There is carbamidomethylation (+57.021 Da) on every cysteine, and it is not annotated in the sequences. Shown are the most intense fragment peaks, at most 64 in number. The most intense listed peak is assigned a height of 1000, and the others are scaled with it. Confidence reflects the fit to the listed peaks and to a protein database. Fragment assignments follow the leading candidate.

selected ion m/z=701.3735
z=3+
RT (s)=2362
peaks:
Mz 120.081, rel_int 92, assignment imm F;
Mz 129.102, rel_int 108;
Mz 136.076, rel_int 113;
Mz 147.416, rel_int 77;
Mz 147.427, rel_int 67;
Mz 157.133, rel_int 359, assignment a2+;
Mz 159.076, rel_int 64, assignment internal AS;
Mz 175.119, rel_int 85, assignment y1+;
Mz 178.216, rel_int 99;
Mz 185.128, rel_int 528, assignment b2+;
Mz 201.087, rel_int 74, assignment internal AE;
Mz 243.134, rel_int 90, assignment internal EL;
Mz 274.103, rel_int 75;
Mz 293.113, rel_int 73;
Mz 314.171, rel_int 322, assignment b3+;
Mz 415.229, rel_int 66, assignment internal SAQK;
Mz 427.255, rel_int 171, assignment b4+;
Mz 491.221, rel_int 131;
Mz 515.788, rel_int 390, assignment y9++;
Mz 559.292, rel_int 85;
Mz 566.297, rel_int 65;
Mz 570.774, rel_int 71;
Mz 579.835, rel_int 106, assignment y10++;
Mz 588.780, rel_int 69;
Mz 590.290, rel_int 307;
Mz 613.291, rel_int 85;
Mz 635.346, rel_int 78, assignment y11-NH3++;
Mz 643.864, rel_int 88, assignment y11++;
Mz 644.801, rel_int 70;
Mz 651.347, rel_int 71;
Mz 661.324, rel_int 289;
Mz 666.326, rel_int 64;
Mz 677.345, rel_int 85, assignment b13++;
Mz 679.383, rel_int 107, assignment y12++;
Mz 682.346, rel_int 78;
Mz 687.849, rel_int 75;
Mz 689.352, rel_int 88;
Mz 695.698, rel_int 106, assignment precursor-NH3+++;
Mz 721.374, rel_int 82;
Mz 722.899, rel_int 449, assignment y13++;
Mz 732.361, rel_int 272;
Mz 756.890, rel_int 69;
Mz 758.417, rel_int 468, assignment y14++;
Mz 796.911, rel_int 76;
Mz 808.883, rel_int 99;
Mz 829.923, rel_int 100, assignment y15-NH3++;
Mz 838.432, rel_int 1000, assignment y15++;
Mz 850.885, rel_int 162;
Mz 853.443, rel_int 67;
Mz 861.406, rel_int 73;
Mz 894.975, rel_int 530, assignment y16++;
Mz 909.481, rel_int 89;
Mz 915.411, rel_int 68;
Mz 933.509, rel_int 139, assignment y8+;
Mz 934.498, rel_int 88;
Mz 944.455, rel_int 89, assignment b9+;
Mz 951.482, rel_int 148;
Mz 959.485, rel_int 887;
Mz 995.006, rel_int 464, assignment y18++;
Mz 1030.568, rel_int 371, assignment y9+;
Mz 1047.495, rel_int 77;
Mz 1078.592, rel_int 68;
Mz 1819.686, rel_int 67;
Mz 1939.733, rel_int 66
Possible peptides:
  IAELCASAQKPPSLNTVFR, secure
Mods: only the fixed ones
Monoisotopic mass: 2101.0990 Da
Precursor mass error: -0.2 ppm
Share of listed intensity explained: 58%

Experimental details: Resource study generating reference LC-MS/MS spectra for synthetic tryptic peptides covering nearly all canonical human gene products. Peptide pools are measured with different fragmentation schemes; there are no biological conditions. The sample: run type: standard. The fragmentation method was HCD. Source: synthetic peptides.